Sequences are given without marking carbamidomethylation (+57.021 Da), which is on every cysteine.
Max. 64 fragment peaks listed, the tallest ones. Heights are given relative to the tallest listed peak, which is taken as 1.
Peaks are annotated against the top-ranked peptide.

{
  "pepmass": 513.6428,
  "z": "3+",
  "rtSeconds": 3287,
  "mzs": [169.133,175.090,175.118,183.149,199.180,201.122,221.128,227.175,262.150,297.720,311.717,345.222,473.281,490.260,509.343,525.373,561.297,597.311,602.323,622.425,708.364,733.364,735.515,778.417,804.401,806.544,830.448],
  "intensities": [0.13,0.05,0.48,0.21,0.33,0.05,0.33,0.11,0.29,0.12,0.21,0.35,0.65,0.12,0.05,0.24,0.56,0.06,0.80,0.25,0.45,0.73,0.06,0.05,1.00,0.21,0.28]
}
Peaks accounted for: 175.12 y1; 199.18 LI-CO internal; 227.18 LI internal; 311.72 b6²⁺; 345.22 y3; 473.28 y4; 525.37 b5; 602.32 y5; 622.43 b6; 733.36 y6; 735.52 b7; 804.40 y7; 806.54 b8
Peptide call: VKLIAPIAMEQGLR
How sure: confident
Modifications: none; Formula: C69H123N19O18S; Cleavages seen: 8 of 13; Order not fixed by the main ion series: V1-A5, G12-L13

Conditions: The digestion used trypsin. Instrument for these spectra: Q Exactive.